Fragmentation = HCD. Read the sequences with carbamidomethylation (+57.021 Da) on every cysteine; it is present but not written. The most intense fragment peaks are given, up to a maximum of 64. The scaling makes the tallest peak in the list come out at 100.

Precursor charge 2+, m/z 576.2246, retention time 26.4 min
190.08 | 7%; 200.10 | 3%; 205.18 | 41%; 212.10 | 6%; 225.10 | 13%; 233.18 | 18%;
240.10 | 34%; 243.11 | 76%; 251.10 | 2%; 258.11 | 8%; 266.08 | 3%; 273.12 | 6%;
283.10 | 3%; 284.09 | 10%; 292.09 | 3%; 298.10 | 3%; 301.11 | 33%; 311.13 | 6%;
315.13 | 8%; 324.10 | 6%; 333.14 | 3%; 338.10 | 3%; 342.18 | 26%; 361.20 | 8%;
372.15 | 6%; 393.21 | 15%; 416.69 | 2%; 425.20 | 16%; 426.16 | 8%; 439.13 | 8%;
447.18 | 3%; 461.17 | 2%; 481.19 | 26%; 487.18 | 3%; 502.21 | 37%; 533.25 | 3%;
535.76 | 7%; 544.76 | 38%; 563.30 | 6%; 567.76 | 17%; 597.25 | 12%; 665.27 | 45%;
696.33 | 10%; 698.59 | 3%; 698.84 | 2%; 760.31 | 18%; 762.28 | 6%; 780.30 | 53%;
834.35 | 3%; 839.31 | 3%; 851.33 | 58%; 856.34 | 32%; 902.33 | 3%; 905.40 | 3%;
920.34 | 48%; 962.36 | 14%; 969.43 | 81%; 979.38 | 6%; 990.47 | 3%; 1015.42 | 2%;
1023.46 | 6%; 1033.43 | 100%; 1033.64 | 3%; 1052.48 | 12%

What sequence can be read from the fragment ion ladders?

Precursor record: m/z 576.2246 | charge 2+ | neutral mass 1150.435 Da.

Beginning at water plus a proton (19.018), read the y ions from the C-terminus:
y2 243.11: +224.09 = possibly H + S (order not shown)
y3 342.18: +99.07 = V
y4 502.21: +160.03 = C(+57.02)
y5 665.27: +163.06 = Y
y6 780.30: +115.03 = D
y7 851.33: +71.03 = A
y8 979.38: +128.05 = Q
From the last y ion to the intact peptide (MH+): 172.06 = possibly D + G (order not shown)

Stepping through the b ions from the N-terminus, beginning from a proton (1.007):
b2 301.11: +300.10 = possibly H + Y, or N + W (order not shown)
b3 372.15: +71.04 = A
b4 487.18: +115.03 = D

Reading, N- to C-terminus: [172.06]QADYCV[224.09] (unresolved stretches are given as masses).

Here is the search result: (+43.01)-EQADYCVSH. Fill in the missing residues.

(+43.01)-E accounts for the 172.06 gap (calc. 172.048).
SH accounts for the 224.09 gap (calc. 224.091).
The peptide's calculated mass is 1150.435 Da.

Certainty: 99%
Peaks accounted for:
- internal QA, 200.10
- y2-H2O+, 225.10
- y2+, 243.11
- a2+, 273.12
- b2-H2O+, 283.10
- b2-NH3+, 284.09
- b2+, 301.11
- internal QAD, 315.13
- internal YC, 324.10
- y5++, 333.14
- y3+, 342.18
- b3+, 372.15
- internal DYC, 439.13
- y8-H2O++, 481.19
- b4+, 487.18
- y4+, 502.21
- y5+, 665.27
- y6-H2O+, 762.28
- y6+, 780.30
- y7+, 851.33
- y8-NH3+, 962.36
- y8+, 979.38